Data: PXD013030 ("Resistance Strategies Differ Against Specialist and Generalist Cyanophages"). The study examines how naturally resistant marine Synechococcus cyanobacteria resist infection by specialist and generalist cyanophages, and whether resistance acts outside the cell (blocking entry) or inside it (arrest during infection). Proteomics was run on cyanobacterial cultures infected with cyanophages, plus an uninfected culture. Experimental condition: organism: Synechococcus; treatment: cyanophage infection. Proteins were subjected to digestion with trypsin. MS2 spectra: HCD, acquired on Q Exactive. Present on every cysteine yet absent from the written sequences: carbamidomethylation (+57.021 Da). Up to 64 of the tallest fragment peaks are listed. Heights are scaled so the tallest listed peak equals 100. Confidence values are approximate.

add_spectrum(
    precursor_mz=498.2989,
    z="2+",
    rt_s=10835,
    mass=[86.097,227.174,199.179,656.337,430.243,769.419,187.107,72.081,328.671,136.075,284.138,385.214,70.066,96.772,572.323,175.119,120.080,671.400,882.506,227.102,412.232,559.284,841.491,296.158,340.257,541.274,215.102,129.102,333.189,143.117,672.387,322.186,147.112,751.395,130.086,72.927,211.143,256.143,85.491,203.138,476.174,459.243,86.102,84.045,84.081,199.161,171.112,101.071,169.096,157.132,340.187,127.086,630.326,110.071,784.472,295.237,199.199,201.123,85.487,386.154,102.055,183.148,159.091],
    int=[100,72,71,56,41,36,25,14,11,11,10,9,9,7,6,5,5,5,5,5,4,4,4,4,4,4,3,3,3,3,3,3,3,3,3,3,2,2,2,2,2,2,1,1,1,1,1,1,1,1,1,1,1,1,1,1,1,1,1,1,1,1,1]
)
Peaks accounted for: 147.112 = y1, 333.189 = y2, 430.243 = y3, 559.284 = y4, 656.337 = y5, 328.671 = y5^2+, 769.419 = y6, 385.214 = y6^2+, 882.506 = y7, 227.174 = b2, 340.257 = b3, 129.102 = y1-18, 130.086 = y1-17, 412.232 = y3-18, 541.274 = y4-18, 199.179 = a2, 183.148 = int(LP-28), 211.143 = int(LP), 227.102 = int(PE), 256.143 = int(PW-28), 284.138 = int(PW), 340.187 = int(LPE), 70.066 = P immonium, 84.045 = E-18 immonium, 84.081 = K-17 immonium, 86.097 = L/I immonium, 102.055 = E immonium, 159.091 = W immonium
Leading candidate: LLLPEPWK - firm, 99%
Mods: none | Molecular formula: C50H78N10O11 | Calculated mass: 994.5852 Da | Intensity explained: 78% | Bonds covered: 7 of 7 | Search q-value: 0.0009 | Measured neutral mass: 994.583 Da | Stretches of unproven order: none